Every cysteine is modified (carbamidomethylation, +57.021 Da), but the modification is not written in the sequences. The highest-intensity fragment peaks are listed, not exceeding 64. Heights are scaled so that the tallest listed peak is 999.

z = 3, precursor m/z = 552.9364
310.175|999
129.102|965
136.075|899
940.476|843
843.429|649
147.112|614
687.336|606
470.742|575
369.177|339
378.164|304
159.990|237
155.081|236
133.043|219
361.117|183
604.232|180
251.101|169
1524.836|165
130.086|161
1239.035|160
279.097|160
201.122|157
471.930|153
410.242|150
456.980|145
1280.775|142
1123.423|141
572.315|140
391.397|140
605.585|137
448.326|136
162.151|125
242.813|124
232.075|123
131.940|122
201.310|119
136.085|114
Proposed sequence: LDKACEPGVDYVYK (prob. 90%)
Modified residues: only the fixed ones
Elemental formula: C74H113N17O24S
Error: +0.5 ppm
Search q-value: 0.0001
Marked peaks:
129.102	y1-H2O
130.086	y1-NH3
133.043	Imm-C(cam)
136.075	Imm-Y
147.112	y1
155.081	internal PG
201.122	a2
232.075	internal AC
251.101	internal DY-CO
279.097	internal DY
310.175	y2
361.117	internal ACE
369.177	internal PGVD
378.164	internal VDY
410.242	b4-H2O
470.742	y8^2
572.315	y4
687.336	y5
843.429	y7
940.476	y8

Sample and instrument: Sample from Homo sapiens. Proteins were proteolysed with trypsin. MS instrument: Q Exactive. Where isotope peaks gave a fragment's charge, it was converted to its singly charged m/z.